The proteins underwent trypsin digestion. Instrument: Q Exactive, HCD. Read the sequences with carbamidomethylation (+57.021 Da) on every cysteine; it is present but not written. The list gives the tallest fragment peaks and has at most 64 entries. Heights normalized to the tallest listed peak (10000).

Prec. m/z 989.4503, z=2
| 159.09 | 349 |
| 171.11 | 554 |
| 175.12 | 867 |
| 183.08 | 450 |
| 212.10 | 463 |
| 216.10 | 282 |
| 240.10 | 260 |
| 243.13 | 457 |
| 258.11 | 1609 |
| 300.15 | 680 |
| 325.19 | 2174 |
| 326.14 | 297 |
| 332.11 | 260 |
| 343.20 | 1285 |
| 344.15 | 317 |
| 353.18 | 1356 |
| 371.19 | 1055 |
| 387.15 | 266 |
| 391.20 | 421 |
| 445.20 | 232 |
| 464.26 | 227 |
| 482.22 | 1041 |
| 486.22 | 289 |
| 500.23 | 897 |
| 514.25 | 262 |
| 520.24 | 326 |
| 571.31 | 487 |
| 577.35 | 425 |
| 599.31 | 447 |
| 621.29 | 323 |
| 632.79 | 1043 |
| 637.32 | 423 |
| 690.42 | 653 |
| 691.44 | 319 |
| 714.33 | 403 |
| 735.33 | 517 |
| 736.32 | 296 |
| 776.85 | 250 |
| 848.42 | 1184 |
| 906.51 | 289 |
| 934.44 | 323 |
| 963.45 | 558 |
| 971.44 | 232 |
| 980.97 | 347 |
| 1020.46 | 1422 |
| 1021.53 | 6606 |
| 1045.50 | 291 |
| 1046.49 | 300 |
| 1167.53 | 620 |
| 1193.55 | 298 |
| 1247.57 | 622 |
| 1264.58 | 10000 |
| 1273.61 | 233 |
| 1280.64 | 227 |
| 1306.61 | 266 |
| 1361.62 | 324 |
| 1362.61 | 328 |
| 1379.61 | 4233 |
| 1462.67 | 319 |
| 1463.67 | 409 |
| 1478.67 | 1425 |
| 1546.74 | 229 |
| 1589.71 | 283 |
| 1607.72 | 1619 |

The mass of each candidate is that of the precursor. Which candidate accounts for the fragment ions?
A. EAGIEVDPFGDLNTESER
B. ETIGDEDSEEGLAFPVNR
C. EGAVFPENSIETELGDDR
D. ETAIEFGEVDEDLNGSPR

Candidate A, EAGIEVDPFGDLNTESER. b and y ions matched: 19 for A, 2 for B, 2 for C and 1 for D.

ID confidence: 0.90
Interpreted peaks: internal GI = 171.11; y(1) = 175.12; b(2)-H2O = 183.08; internal NT = 216.10; b(3)-H2O = 240.10; internal IE = 243.13; b(3) = 258.11; internal GIE = 300.15; internal EVD-H2O = 326.14; a(4) = 343.20; internal EVD = 344.15; b(4)-H2O = 353.18; b(4) = 371.19; y(3) = 391.20; b(5)-H2O = 482.22; b(5) = 500.23; y(4) = 520.24; a(6) = 571.31; b(6) = 599.31; y(5) = 621.29; y(11)^2 = 632.79; b(7) = 714.33; y(6) = 735.33; y(7) = 848.42; y(8) = 963.45; y(9) = 1020.46; y(10) = 1167.53; y(11)-NH3 = 1247.57; y(11) = 1264.58; y(12)-H2O = 1361.62; y(12)-H2O+i = 1362.61; y(12) = 1379.61; y(13) = 1478.67; y(14)-H2O = 1589.71; y(14) = 1607.72